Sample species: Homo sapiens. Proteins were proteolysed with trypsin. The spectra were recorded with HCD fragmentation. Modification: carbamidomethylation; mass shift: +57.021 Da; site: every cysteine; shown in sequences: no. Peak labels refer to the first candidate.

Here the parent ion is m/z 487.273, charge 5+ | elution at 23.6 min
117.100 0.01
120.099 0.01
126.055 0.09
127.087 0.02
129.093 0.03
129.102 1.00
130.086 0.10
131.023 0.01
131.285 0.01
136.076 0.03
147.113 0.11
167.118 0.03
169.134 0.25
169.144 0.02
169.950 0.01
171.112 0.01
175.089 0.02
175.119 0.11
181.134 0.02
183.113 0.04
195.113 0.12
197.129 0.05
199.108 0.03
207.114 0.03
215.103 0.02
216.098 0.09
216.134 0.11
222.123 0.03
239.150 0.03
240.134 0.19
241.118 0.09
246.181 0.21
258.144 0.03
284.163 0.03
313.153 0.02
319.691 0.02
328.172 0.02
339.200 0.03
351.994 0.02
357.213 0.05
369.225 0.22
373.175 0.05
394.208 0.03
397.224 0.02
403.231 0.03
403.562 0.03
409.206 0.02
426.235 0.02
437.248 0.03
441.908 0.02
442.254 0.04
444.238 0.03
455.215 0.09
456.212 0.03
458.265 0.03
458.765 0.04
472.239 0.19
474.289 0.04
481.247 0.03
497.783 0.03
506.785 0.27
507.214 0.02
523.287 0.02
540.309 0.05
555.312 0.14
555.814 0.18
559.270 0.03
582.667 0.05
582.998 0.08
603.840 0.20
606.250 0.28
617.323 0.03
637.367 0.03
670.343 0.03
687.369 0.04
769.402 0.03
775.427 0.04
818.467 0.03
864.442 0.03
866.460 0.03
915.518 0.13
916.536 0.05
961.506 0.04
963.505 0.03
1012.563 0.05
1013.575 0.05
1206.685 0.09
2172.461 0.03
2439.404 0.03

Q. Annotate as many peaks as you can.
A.
129.10  y1-H2O+
130.09  y1-NH3+
147.11  y1+
240.13  b2-H2O+
241.12  b2-NH3+
246.18  y2+
258.14  b2+
284.16  int PVS
339.20  b3-H2O+
357.21  b3+
441.91  b12+++
442.25  b8++
455.22  b4-NH3+
458.27  y8++
472.24  b4+
474.29  y4+
497.78  y9-H2O++
506.79  y9++
555.31  y10++
555.81  y10++ isotope
559.27  b5+
582.67  y16+++
583.00  y16+++ isotope
603.84  y11++
637.37  int PVSQKP
670.34  b6-NH3+
687.37  b6+
775.43  y14++
818.47  y7+
866.46  b8-NH3+
915.52  y8+
1012.56  y9+
1013.58  y9+ isotope
1206.69  y11+

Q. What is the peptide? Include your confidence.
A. KEVDSKPVSQKPPPPSEKVEVK
How sure: 0.99

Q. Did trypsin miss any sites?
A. n = 2; after K1 and K18.

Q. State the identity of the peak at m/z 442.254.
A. Ion: b8++. m/z: 442.254. Corresponds to the first 8 residues (KEVDSKPV), charge 2+.

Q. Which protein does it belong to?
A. BAG family molecular chaperone regulator 3 (BAG3, O95817), residues 344 to 365.

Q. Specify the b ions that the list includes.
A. b2, b3, b4, b5, b6, b8 and b12.